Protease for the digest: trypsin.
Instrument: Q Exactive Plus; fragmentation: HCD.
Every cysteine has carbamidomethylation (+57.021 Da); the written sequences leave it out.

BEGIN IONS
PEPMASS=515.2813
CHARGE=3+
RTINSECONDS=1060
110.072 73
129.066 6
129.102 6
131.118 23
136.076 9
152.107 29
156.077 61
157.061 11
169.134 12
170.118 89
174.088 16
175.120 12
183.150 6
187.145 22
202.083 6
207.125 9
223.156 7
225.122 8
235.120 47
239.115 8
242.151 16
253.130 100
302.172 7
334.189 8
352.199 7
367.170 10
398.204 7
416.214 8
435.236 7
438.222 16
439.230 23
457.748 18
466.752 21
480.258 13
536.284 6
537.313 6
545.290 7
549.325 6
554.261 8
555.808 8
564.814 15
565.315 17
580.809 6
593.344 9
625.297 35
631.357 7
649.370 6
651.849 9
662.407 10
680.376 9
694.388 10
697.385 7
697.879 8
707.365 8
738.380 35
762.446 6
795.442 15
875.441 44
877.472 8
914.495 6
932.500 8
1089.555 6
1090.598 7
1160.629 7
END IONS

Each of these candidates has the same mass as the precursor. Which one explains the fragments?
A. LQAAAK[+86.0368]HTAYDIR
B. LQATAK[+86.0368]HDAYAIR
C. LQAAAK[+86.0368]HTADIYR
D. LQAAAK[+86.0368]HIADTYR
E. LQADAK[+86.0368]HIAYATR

D, namely LQAAAK[+86.0368]HIADTYR. Matched ions (b and y): 9 for A, 4 for B, 9 for C, 11 for D and 4 for E.

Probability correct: 0.90
Peak labels: 110.072 [immonium H] | 136.076 [immonium Y] | 175.120 [y1] | 225.122 [b2-17] | 242.151 [b2] | 438.222 [y7(2+)] | 439.230 [y3] | 536.284 [y8-18(2+)] | 545.290 [y8(2+)] | 554.261 [y4] | 580.809 [y9(2+)] | 625.297 [y5] | 651.849 [y11(2+)] | 707.365 [y12-17(2+)] | 738.380 [y6] | 875.441 [y7]